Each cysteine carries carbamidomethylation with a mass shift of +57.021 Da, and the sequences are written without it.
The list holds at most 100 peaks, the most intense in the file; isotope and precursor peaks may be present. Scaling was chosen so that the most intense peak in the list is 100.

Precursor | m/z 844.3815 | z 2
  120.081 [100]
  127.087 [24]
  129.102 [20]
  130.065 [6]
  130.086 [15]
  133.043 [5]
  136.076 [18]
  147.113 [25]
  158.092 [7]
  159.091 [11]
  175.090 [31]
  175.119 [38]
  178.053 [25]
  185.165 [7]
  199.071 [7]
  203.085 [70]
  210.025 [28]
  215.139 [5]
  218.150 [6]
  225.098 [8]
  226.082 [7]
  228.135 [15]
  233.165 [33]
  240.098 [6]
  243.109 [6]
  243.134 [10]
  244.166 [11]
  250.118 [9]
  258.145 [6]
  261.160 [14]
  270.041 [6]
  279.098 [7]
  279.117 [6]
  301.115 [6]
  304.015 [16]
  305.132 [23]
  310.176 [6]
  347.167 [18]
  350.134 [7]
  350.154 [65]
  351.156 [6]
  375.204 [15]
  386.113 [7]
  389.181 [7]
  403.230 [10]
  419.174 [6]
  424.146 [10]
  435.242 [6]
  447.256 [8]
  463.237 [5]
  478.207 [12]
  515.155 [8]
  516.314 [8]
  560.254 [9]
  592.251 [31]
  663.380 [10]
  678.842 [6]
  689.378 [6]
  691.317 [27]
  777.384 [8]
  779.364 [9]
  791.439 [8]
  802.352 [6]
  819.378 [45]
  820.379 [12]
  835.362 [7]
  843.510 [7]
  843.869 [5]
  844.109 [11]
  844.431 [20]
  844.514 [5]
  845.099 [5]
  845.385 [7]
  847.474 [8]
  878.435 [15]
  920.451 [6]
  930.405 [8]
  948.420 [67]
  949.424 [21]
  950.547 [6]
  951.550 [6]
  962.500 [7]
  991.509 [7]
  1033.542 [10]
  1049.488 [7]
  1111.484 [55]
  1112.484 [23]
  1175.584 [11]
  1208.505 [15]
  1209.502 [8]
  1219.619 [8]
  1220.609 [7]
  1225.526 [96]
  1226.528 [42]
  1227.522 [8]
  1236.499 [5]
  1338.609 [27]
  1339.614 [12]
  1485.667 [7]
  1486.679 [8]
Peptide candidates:
  AMFINYEQVNMGDR [99%]
Mods: none
Molecular formula: C72H110N20O23S2
Mass error: -0.6 ppm
Matched intensity: 62%
Backbone bonds with an ion: 11 of 13
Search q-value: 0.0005
Protein match: Leucine carboxyl methyltransferase 1 (LCMT1, Q9UIC8)
Neutral mass: 1686.748 Da
Order taken from the database: A1-M2, G12-D13
What each peak is: 175.119 y1, 347.167 y3, 478.207 y4, 592.251 y5, 691.317 y6, 819.378 y7, 948.420 y8, 1111.484 y9, 1225.526 y10, 1338.609 y11, 1485.667 y12, 203.085 b2, 350.154 b3, 463.237 b4, 158.092 y1-NH3, 802.352 y7-NH3, 930.405 y8-H2O, 1208.505 y10-NH3, 560.254 b5-NH3, 175.090 a2, 435.242 a4, 228.135 int(IN), 233.165 int(FI-CO), 261.160 int(FI), 279.117 int(MF), 375.204 int(FIN), 120.081 immonium F, 136.076 immonium Y, 351.156 b3+i, 820.379 y7+i, 949.424 y8+i, 1112.484 y9+i, 1209.502 y10-NH3+i, 1226.528 y10+i, 1227.522 y10+2i, 1339.614 y11+i, 1486.679 y12+i

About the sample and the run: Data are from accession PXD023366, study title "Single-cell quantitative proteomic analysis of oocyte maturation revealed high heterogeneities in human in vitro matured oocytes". The material is from Homo sapiens. Sample details: material: oocyte (single cell); time: metaphase II; treatment: in vitro maturation. Enzyme: trypsin. Fragmentation by HCD; spectra measured on Q Exactive HF.